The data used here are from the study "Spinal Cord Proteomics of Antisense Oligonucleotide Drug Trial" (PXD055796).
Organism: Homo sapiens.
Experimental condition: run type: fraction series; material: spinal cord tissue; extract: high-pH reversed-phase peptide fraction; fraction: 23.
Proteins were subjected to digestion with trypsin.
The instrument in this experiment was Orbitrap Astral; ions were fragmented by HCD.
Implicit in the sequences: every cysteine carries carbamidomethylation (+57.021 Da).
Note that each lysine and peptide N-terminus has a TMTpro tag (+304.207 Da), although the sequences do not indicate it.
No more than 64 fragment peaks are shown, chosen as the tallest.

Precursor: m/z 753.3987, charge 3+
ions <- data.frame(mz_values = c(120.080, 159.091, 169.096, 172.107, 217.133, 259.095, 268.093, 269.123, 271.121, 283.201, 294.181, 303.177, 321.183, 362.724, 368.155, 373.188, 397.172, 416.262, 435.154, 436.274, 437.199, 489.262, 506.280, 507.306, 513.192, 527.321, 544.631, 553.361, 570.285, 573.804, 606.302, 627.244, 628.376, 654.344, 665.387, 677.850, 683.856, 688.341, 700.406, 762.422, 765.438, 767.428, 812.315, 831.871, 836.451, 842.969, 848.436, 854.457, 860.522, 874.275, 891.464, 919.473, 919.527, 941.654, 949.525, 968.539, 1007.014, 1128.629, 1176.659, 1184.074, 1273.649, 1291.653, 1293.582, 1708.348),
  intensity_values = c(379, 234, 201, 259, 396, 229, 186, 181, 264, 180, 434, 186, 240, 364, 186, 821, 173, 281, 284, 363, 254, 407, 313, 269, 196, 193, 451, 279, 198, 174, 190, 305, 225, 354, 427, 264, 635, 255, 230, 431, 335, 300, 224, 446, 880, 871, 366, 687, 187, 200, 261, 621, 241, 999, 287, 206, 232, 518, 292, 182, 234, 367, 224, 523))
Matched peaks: 606.302 y5, 848.436 y7, 919.473 y8, 1291.653 y11, 654.344 b3, 767.428 b4, 854.457 b5, 1273.649 y11-H2O, 489.262 b2-H2O, 836.451 b5-H2O, 949.525 b6-H2O, 373.188 internal PFQ, 120.080 imm F
Putative peptide: SDFLSLPFQAIECSLAR 90%
PTMs: only the fixed ones; Molecular formula: C95[13C]7H161N23[15N]2O30S; Theoretical neutral mass: 2257.1737 Da; Precursor mass error: +0.2 ppm; Matched intensity: 27%; Backbone bonds with an ion: 7 of 16; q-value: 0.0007; From protein: Tudor and KH domain-containing protein (TDRKH, Q9Y2W6); Protein's organism: Homo sapiens; Precursor neutral mass: 2257.174 Da; Order not fixed by the main ion series: S1-F3, P7-Q9, I11-E12, C13-R17